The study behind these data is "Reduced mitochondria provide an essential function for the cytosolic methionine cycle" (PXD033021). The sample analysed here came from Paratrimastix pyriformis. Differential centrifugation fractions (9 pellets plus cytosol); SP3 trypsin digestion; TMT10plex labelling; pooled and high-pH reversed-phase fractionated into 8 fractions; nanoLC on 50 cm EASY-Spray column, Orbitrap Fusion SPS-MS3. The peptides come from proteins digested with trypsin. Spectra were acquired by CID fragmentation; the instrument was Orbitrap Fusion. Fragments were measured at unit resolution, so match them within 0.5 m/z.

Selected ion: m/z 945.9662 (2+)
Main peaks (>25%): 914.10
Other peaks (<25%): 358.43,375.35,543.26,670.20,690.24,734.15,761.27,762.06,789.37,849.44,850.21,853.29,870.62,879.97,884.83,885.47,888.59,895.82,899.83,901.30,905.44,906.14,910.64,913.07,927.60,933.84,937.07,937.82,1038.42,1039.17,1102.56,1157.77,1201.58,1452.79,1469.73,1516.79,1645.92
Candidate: [TMT6plex]-QANFVPAAEM[Oxidation]PDEAR
Confidence: very strong
Other candidates: nothing close
Modified residues: a TMT 6/10/11-plex tag on the N-terminus and oxidation on M10
Formula: C78[13C]4H128N21[15N]O27S
Monoisotopic mass: 1889.9145 Da
Bonds covered: 4 of 14
Protein match: WD-40 repeat protein (PAPYR_7682, A0ABQ8UCF2)
Protein positions: 871-885
Protein's organism: Paratrimastix pyriformis
Neutral mass: 1889.918 Da
Ion assignments: b3+ = 543.26; b4+ = 690.24; b5+ = 789.37; p-H2O++ = 937.07; y10+ = 1102.56; b9+ = 1157.77; y11+ = 1201.58